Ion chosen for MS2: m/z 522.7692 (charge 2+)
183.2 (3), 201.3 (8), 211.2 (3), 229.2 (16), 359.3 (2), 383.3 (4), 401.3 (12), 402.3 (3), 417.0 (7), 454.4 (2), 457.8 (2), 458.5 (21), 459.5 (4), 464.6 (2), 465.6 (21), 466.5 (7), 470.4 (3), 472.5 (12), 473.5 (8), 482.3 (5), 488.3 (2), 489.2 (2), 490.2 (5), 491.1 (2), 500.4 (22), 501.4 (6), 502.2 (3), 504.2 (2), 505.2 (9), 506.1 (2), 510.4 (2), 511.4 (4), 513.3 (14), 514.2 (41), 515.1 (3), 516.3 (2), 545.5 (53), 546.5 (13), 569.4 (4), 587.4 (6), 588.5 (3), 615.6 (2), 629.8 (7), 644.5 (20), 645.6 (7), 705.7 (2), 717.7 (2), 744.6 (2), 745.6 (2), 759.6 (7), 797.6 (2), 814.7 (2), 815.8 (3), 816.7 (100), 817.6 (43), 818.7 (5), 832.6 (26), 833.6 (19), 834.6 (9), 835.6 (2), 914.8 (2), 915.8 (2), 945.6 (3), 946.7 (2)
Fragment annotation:
  201.3 a2
  211.2 b2-H2O
  229.2 b2
  383.3 b4-H2O
  401.3 b4
  402.3 b4 13C
  458.5 y4
  459.5 y4 13C
  482.3 b5-H2O
  500.4 b5
  501.4 b5 13C
  514.2 precursor-H2O(2+)
  545.5 y5
  546.5 y5 13C
  569.4 b6-H2O
  587.4 b6
  588.5 b6 13C
  644.5 y6
  645.6 y6 13C
  759.6 y7
  816.7 y8
  817.6 y8 13C
  945.6 y9
  946.7 y9 13C
Interpretation: VEGDVSPVSR [very high]
Molecular formula: C43H73N13O17; Calculated monoisotopic mass: 1043.5247 Da; Precursor mass error: -0.9 ppm; Share of listed intensity explained: 66%; Backbone bonds with an ion: 6 of 9; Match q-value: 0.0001; Precursor neutral mass: 1043.524 Da

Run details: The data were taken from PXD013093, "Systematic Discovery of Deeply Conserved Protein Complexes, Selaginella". The specimen is from Selaginella moellendorffii. Sample conditions: run type: fraction series; material: green tissue; extract: native protein extract, size exclusion chromatography; fraction: SEC fraction 20. Proteolysis was carried out with trypsin. Analysis was carried out on Orbitrap Fusion Lumos. The fragment scans are low resolution (about ±0.5 m/z).